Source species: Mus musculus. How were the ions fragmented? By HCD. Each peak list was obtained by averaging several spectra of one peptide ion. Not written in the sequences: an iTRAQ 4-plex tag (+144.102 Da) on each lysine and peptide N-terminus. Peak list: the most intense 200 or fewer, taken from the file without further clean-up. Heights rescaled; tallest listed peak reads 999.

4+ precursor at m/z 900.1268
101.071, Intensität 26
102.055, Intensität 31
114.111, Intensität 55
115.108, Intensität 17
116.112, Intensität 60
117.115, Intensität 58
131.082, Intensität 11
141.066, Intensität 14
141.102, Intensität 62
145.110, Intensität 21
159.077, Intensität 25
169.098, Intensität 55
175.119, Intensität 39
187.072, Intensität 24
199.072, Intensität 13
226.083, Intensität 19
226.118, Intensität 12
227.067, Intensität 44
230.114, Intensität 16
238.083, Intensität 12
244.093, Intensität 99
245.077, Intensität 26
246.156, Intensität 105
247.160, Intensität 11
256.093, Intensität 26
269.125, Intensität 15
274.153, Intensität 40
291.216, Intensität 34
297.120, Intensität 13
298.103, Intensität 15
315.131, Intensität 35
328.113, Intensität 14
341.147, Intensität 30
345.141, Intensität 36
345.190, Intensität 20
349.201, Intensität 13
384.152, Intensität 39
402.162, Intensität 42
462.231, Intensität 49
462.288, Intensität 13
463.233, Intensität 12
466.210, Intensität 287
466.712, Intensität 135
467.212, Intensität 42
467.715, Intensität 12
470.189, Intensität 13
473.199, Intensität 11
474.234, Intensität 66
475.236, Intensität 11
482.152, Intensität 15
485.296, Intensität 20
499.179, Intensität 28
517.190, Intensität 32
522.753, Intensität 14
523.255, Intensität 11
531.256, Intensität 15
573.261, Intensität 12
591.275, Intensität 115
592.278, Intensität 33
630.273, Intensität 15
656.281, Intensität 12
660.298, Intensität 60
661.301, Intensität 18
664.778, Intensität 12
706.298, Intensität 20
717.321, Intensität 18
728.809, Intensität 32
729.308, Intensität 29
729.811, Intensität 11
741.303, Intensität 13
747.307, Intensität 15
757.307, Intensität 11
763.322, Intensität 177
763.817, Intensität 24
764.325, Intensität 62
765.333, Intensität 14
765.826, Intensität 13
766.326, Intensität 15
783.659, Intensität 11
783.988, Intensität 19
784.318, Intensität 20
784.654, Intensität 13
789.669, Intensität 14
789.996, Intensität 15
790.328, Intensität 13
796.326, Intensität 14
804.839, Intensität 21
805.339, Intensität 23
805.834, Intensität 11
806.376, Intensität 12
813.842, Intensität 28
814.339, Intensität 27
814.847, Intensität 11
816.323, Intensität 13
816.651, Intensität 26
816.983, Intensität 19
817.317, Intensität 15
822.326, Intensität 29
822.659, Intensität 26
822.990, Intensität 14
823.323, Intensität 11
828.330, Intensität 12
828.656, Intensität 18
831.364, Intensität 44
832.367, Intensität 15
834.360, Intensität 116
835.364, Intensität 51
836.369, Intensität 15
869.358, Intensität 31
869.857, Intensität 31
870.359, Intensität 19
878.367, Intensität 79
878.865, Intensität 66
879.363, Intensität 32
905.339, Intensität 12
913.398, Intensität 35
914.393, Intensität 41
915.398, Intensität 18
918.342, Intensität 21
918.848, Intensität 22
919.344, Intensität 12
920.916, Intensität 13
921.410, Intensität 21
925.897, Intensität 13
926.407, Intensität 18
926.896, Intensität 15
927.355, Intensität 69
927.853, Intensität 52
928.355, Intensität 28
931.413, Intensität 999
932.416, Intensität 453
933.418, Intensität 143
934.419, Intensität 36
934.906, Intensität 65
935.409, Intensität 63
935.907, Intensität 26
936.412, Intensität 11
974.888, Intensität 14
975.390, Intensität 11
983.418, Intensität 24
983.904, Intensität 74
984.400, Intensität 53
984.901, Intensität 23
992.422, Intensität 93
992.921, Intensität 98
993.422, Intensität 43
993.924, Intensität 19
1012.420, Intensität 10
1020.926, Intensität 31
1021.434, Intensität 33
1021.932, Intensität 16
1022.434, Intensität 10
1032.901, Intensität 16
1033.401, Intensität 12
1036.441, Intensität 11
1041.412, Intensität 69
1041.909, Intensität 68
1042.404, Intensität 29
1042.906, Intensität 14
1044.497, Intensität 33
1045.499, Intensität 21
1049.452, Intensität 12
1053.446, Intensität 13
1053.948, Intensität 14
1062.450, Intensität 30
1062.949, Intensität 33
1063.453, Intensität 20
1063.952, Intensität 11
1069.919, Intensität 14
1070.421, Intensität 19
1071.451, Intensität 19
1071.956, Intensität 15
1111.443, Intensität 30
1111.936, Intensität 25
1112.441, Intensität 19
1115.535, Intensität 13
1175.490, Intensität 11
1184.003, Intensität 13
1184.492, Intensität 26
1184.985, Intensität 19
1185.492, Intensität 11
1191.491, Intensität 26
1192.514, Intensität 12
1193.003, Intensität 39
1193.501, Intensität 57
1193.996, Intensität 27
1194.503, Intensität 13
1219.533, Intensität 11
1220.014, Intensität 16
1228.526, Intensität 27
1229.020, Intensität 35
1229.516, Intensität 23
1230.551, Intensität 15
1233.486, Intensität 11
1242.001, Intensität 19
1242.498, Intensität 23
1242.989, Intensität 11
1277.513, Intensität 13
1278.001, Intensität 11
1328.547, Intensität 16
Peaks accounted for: 175.12: y1; 246.16: y2; 462.23: y4; 591.28: y5; 706.30: y6; 763.32: y7; 834.36: y8; 931.41: y9; 466.21: y9^2+; 1044.50: y10; 522.75: y10^2+; 1115.54: y11; 1230.55: y12; 1071.45: y20^2+; 274.15: b1; 345.19: b2; 474.23: b3; 531.26: b4; 660.30: b5; 717.32: b6; 831.36: b7; 1191.49: b11; 1328.55: b12; 664.78: b12^2+; 728.81: b13^2+; 927.36: b16^2+; 983.90: b17^2+; 1041.41: b18^2+; 1069.92: b19^2+; 1277.51: b23^2+; 573.26: y5-18; 345.14: y6-17^2+; 913.40: y9-18; 1062.45: y20-18^2+; 914.39: b8-18; 813.84: b15-98^2+; 878.37: b16-98^2+; 918.34: b16-18^2+; 934.91: b17-98^2+; 974.89: b17-18^2+; 992.42: b18-98^2+; 1032.90: b18-17^2+; 1020.93: b19-98^2+; 1111.44: b20-18^2+; 1193.00: b22-98^2+; 1233.49: b22-17^2+; 1228.53: b23-98^2+; 131.08: TG-28 internal; 141.07: TG-18 internal; 141.10: PA-28 internal; 159.08: TG internal; 169.10: PA internal; 187.07: EG internal; 226.12: PAG internal; 227.07: DE-18 internal; 230.11: TQ internal; 244.09: QD internal; 245.08: DE internal; 315.13: QDA internal; 341.15: PAGD internal; 402.16: EGNT internal; 470.19: PAGDE internal; 101.07: Imm-Q; 102.06: Imm-E; 145.11: whole tag; 114.11: tag reporter; 115.11: tag reporter; 116.11: tag reporter; 117.12: tag reporter; 247.16: y2 13C; 463.23: y4 13C; 466.71: y9^2+ 13C; 467.21: y9^2+ 13C2; 467.72: y9^2+ 13C3; 475.24: b3 13C; 523.26: y10^2+ 13C; 592.28: y5 13C; 661.30: b5 13C; 729.31: b13^2+ 13C; 729.81: b13^2+ 13C2; 764.33: y7 13C; 765.33: y7 13C2; 814.34: b15-98^2+ 13C; 814.85: b15-98^2+ 13C2; 832.37: b7 13C; 835.36: y8 13C; 836.37: y8 13C2; 878.87: b16-98^2+ 13C; 879.36: b16-98^2+ 13C2; 915.40: b8-18 13C; 918.85: b16-18^2+ 13C; 919.34: b16-18^2+ 13C2; 927.85: b16^2+ 13C; 928.36: b16^2+ 13C2; 932.42: y9 13C; 933.42: y9 13C2; 934.42: y9 13C3; 935.41: b17-98^2+ 13C; 935.91: b17-98^2+ 13C2; 936.41: b17-98^2+ 13C3; 975.39: b17-18^2+ 13C; 984.40: b17^2+ 13C; 984.90: b17^2+ 13C2; 992.92: b18-98^2+ 13C; 993.42: b18-98^2+ 13C2; 993.92: b18-98^2+ 13C3; 1021.43: b19-98^2+ 13C; 1021.93: b19-98^2+ 13C2; 1022.43: b19-98^2+ 13C3; 1033.40: b18-17^2+ 13C; 1041.91: b18^2+ 13C; 1042.40: b18^2+ 13C2; 1042.91: b18^2+ 13C3; 1045.50: y10 13C; 1062.95: y20-18^2+ 13C; 1063.45: y20-18^2+ 13C2; 1063.95: y20-18^2+ 13C3; 1070.42: b19^2+ 13C; 1071.96: y20^2+ 13C; 1111.94: b20-18^2+ 13C; 1112.44: b20-18^2+ 13C2; 1192.51: b11 13C; 1193.50: b22-98^2+ 13C; 1194.00: b22-98^2+ 13C2; 1194.50: b22-98^2+ 13C3; 1229.02: b23-98^2+ 13C; 1229.52: b23-98^2+ 13C2; 1278.00: b23^2+ 13C
Peptide call: EAEGEGNTGSDHQS[+79.9663]TELDGTQDAIPAGDESEAR (0.75) / EAEGEGNTGSDHQST[+79.9663]ELDGTQDAIPAGDESEAR (0.25)
Too few site-determining ions to place the modification firmly.